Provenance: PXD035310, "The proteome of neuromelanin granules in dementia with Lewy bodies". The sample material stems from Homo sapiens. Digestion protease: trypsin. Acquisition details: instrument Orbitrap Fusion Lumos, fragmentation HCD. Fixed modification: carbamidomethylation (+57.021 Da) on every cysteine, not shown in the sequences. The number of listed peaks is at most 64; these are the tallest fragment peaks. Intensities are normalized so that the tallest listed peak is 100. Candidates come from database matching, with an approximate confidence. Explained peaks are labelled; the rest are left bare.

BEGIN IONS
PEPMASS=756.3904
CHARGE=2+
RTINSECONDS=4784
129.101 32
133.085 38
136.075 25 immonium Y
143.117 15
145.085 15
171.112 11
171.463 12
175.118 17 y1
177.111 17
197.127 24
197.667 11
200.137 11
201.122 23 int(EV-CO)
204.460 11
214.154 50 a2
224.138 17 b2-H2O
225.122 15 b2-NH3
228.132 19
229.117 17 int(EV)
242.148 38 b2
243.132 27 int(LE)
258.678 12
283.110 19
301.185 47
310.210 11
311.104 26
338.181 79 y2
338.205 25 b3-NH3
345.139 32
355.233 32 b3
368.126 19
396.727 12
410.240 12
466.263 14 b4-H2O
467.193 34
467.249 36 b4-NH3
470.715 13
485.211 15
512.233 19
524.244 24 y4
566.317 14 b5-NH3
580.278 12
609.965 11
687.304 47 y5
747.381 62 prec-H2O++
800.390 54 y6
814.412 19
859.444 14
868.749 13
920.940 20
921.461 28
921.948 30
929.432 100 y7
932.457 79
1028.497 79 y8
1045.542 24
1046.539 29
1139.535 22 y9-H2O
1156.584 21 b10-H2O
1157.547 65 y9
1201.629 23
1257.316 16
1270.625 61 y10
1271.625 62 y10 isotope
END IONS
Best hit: QLLEVELYADYR
Certainty: confident
Alternative assignments: none
PTMs: none; Molecular formula: C69H106N16O22; Mass error: -0.3 ppm; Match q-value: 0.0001; Taxon: Homo sapiens; Measured neutral mass: 1510.766 Da; Order taken from the database: Q1-L2, A9-D10